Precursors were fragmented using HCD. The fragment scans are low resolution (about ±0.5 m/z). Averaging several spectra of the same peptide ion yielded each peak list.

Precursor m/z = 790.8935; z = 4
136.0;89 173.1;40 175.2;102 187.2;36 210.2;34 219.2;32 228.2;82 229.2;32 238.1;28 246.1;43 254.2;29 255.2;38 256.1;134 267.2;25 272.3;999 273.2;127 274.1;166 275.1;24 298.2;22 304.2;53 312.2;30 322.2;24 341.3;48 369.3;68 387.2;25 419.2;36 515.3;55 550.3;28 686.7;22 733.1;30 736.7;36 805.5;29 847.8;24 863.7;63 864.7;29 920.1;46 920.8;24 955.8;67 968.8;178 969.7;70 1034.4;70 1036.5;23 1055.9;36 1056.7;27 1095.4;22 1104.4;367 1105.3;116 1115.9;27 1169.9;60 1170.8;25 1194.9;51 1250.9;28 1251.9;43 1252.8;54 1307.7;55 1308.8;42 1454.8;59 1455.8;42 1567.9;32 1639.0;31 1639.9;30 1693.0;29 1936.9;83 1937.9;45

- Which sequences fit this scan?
  DGTLDGTYMPSLALFGGHRPLAFLDGADPR
Reliability: 99%

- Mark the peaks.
  y2	272.3
y21²⁺	1104.4
b3	274.1
b3-H2O	256.1
y1	175.2
imm Y	136.0
y18²⁺	955.8
y16²⁺	863.7
y22²⁺	1169.9
y5	515.3
a3	246.1
b2	173.1
y2-NH3	255.2
y20²⁺	1055.9
y13²⁺	733.1
b8-H2O	805.5
y2-H2O	254.2

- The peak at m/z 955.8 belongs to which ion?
  The ion y18²⁺ gives the peak at m/z 955.8; it corresponds to the last 18 residues (ALFGGHRPLAFLDGADPR), charge 2+.

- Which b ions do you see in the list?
  b2 and b3.